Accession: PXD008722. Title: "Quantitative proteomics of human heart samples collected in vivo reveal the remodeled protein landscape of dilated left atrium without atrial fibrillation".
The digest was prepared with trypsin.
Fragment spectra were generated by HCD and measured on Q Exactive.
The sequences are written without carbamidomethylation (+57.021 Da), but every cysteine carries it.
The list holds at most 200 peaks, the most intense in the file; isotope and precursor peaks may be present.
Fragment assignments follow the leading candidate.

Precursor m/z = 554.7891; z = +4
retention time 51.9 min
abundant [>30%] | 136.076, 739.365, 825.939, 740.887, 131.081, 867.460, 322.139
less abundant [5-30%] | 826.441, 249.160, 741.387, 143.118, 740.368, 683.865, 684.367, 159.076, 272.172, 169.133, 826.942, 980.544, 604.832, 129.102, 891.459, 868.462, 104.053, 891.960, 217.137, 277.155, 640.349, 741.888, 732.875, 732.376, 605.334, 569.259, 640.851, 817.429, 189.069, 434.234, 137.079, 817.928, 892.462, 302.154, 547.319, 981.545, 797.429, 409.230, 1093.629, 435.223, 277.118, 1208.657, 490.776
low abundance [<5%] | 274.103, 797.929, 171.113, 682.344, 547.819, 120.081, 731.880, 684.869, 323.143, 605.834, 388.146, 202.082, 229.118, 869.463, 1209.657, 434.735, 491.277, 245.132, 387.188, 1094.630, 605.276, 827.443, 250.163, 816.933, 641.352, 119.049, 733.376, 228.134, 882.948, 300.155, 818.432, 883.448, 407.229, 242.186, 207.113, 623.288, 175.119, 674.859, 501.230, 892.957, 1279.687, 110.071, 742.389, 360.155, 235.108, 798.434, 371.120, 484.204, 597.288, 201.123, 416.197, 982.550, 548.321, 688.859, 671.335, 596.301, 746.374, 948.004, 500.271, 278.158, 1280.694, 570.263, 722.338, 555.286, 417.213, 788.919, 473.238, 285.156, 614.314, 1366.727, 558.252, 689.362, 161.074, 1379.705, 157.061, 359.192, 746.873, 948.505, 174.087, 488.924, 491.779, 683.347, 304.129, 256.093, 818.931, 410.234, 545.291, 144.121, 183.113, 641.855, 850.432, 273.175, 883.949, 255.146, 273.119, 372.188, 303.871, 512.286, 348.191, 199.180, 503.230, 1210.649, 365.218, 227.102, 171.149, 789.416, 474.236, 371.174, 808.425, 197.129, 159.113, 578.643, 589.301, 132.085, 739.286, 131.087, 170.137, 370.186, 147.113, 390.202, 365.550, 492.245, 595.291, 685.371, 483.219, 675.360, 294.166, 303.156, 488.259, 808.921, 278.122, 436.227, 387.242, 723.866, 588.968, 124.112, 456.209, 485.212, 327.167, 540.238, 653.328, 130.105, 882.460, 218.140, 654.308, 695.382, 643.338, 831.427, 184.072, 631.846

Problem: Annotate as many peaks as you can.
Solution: imm. M = 104.053; imm. H = 110.071; a(2) = 131.081; a(2)+i = 132.085; imm. Y = 136.076; imm. Y+i = 137.079; internal-GL-CO = 143.118; internal-GL-CO+i = 144.121; b(2) = 159.076; internal-MG-CO = 161.074; internal-GL = 171.113; internal-NS-CO = 174.087; y(1) = 175.119; internal-NS-H2O = 184.072; internal-MG = 189.069; internal-DL-CO = 201.123; internal-NS = 202.082; internal-AY-CO = 207.113; internal-LM-CO = 217.137; internal-LM-CO+i = 218.140; internal-LN = 228.134; internal-DL = 229.118; internal-AY = 235.108; internal-LK = 242.186; internal-LM = 245.132; internal-YL-CO = 249.160; internal-YL-CO+i = 250.163; y(2)-NH3 = 255.146; internal-SAD-H2O = 256.093; y(2) = 272.172; internal-NSA = 273.119; y(2)+i = 273.175; internal-SAD = 274.103; internal-YL = 277.155; internal-YL+i = 278.158; internal-GLN = 285.156; internal-ADL = 300.155; internal-LMG = 302.154; internal-LMG+i = 303.156; b(3)-H2O = 304.129; b(3) = 322.139; b(3)+i = 323.143; internal-AYL = 348.191; y(9)³⁺ = 365.218; y(9)³⁺+i = 365.550; y(6)²⁺ = 370.186; internal-GLNS = 372.188; internal-SADL = 387.188; internal-NSAD = 388.146; a(4) = 407.229; y(3) = 409.230; y(3)+i = 410.234; internal-MGLN = 416.197; b(4)-H2O = 417.213; y(7)²⁺ = 434.234; y(7)²⁺+i = 434.735; b(4) = 435.223; b(4)+i = 436.227; y(8)²⁺ = 490.776; y(8)²⁺+i = 491.277; y(8)²⁺+2i = 491.779; y(9)²⁺ = 547.319; y(9)²⁺+i = 547.819; y(9)²⁺+2i = 548.321; y(4) = 569.259; y(4)+i = 570.263; a(6) = 595.291; y(10)²⁺ = 604.832; b(6)-H2O = 605.276; y(10)²⁺+i = 605.334; y(10)²⁺+2i = 605.834; b(6) = 623.288; y(11)²⁺ = 640.349; y(11)²⁺+i = 640.851; y(11)²⁺+2i = 641.352; y(11)²⁺+3i = 641.855; y(12)-H2O²⁺ = 674.859; y(12)-H2O²⁺+i = 675.360; y(5) = 682.344; y(5)+i = 683.347; y(12)²⁺ = 683.865; y(12)²⁺+i = 684.367; y(12)²⁺+2i = 684.869; y(12)²⁺+3i = 685.371; y(6)-NH3 = 722.338; y(13)-H2O²⁺ = 731.880; y(13)-NH3²⁺ = 732.376; y(13)-NH3²⁺+i = 732.875; y(13)-NH3²⁺+2i = 733.376; y(6) = 739.365; y(6)+i = 740.368; y(13)²⁺ = 740.887; y(13)²⁺+i = 741.387; y(13)²⁺+2i = 741.888; y(13)²⁺+3i = 742.389; y(14)-NH3²⁺ = 788.919; y(14)-NH3²⁺+i = 789.416; y(14)²⁺ = 797.429; y(14)²⁺+i = 797.929; y(14)²⁺+2i = 798.434; y(15)-H2O²⁺ = 816.933; y(15)-NH3²⁺ = 817.429; y(15)-NH3²⁺+i = 817.928; y(15)-NH3²⁺+2i = 818.432; y(15)-NH3²⁺+3i = 818.931; y(15)²⁺ = 825.939; y(15)²⁺+i = 826.441; y(15)²⁺+2i = 826.942; y(15)²⁺+3i = 827.443; y(7)-NH3 = 850.432; y(7) = 867.460; y(7)+i = 868.462; y(7)+2i = 869.463; y(16)-H2O²⁺ = 882.460; y(16)-NH3²⁺ = 882.948; y(16)-NH3²⁺+i = 883.448; y(16)-NH3²⁺+2i = 883.949; y(16)²⁺ = 891.459; y(16)²⁺+i = 891.960; y(16)²⁺+2i = 892.462; y(16)²⁺+3i = 892.957; y(17)²⁺ = 948.004; y(17)²⁺+i = 948.505; y(8) = 980.544; y(8)+i = 981.545; y(8)+2i = 982.550; y(9) = 1093.629; y(9)+i = 1094.630; y(10) = 1208.657; y(10)+i = 1209.657; y(11) = 1279.687; y(11)+i = 1280.694; y(12) = 1366.727

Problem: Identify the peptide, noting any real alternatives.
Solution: SAYLMGLNSADLLKGLCHPR
Match confidence: very strong
Other contenders: none found

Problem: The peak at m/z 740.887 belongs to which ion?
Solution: For m/z 740.887, the assignment is y(13)²⁺: the last 13 residues (NSADLLKGLCHPR), charge 2+.